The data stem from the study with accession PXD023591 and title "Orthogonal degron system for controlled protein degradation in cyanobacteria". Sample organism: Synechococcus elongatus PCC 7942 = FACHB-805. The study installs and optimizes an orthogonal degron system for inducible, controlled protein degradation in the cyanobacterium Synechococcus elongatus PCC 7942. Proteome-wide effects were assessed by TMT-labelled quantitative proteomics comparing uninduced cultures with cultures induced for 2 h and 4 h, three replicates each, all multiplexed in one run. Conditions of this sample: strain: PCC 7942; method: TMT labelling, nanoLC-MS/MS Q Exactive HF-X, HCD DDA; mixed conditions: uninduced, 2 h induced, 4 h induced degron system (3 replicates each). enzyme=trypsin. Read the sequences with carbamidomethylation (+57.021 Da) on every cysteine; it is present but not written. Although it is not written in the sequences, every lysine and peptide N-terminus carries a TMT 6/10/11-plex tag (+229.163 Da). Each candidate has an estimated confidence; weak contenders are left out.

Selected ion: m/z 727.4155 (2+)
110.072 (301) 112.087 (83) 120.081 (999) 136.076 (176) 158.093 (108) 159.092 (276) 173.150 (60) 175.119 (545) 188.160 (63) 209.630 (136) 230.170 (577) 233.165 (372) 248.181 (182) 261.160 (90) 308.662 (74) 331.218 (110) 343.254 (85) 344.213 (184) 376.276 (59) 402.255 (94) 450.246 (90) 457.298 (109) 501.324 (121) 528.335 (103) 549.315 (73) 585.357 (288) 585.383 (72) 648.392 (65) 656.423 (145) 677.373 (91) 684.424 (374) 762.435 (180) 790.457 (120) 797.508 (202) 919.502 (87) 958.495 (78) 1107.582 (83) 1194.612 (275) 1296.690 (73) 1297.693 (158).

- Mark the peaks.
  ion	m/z
y1 +R	175.12
b1 +T	331.22
b2 +A	402.26
b3 +V	501.32
b4 +F	648.39
b5 +N	762.44
y1-NH3	158.09
imm R-NH3	112.09
imm F	120.08
imm W	159.09
intact tag	230.17

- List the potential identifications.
  * TAVFNWLFAR, 99%
Probable co-eluting peptide: NIAGVIIVDFIDM[Oxidation]DSRR (3+), giving b2 457.30, b3 528.34, b4 585.36, b5 684.42, b6 797.51